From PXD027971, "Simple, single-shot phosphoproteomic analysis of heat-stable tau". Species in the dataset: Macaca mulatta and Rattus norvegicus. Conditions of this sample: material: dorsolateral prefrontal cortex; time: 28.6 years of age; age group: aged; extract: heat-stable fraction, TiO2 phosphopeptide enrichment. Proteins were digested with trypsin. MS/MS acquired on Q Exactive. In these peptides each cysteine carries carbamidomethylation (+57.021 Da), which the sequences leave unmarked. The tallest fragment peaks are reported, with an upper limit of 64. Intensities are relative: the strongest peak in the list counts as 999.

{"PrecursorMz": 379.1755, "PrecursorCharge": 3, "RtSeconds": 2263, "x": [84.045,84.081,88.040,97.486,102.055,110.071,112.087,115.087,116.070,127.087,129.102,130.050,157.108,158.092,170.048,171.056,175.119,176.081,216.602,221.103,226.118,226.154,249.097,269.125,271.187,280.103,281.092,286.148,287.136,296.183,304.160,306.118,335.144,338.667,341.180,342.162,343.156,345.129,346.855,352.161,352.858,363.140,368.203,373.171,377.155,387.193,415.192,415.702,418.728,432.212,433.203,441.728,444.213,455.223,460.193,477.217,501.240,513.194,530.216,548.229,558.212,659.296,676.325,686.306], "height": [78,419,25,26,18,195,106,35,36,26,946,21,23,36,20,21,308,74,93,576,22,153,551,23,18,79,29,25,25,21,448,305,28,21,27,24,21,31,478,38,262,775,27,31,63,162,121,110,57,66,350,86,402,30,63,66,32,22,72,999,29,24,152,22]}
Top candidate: [Gln->pyro-Glu]-QHGGPKDEER
Match confidence: 99%
Modifications: cyclisation to pyroglutamate on the N-terminus
Molecular formula: C46H70N16O18
Precursor mass error: -0.6 ppm
Bonds covered: 9 of 9
Residues whose order the peaks leave open: none
What each peak is:
m/z 84.05: a1
m/z 84.08: immonium K-NH3
m/z 88.04: immonium D
m/z 102.06: immonium E
m/z 110.07: immonium H
m/z 112.09: immonium R-NH3
m/z 157.11: y1-H2O
m/z 158.09: y1-NH3
m/z 175.12: y1
m/z 221.10: a2
m/z 226.15: PK internal
m/z 249.10: b2
m/z 286.15: y2-H2O
m/z 287.14: y2-NH3
m/z 304.16: y2
m/z 306.12: b3
m/z 335.14: a4
m/z 338.67: y5++
m/z 341.18: PKD internal
m/z 342.16: y9+++
m/z 343.16: b7-H2O++
m/z 345.13: b4-H2O
m/z 352.16: b7++
m/z 363.14: b4
m/z 373.17: p-H2O+++
m/z 387.19: y6++
m/z 415.19: y3-H2O
m/z 415.70: y7++
m/z 433.20: y3
m/z 444.21: y8++
m/z 460.19: b5
m/z 530.22: y4-H2O
m/z 548.23: y4
m/z 659.30: y5-NH3
m/z 676.33: y5